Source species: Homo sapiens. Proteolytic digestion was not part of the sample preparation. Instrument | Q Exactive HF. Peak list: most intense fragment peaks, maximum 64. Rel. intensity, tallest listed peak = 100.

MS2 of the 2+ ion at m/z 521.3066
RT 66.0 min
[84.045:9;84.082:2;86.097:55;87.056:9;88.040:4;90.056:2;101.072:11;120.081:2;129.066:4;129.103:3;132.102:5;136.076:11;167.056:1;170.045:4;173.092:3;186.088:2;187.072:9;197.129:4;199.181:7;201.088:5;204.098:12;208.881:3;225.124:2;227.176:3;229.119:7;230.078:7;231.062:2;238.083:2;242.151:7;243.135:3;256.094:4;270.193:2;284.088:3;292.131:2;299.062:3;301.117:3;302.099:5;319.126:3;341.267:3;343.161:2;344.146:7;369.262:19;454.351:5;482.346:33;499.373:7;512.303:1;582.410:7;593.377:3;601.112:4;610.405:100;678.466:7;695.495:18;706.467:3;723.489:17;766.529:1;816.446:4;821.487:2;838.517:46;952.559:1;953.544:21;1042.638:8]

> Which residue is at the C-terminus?
Alanine, A.

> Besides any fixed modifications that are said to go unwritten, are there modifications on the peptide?
No reportable modification.

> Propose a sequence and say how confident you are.
RIVLQIDNA
Certainty: very likely

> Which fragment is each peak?
b5 610.405 | immonium L/I 86.097 | b7 838.517 | b4 482.346 | b3 369.262 | a6 695.495 | b6 723.489 | y2 204.098 | immonium Q 101.072 | immonium N 87.056 | y2-NH3 187.072 | immonium Q-NH3 84.045 | int(LQ) 242.151 | int(DN) 230.078 | int(ID) 229.119 | a5 582.410 | y3-NH3 302.099 | a4 454.351 | immonium D 88.040 | b5-NH3 593.377 | a3 341.267 | y3 319.126 | b6-NH3 706.467 | y3-H2O 301.117 | b7-NH3 821.487 | y2-H2O 186.088 | b2 270.193 | int(IDN) 343.161 | y1 90.056 | precursor-H2O^2 512.303 | b8 952.559

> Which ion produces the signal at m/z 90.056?
m/z: 90.056 | Ion: y1 | Description: the last residue (A), charge 1+

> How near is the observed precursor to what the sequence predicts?
Computed m/z 521.3062, giving +0.8 ppm error.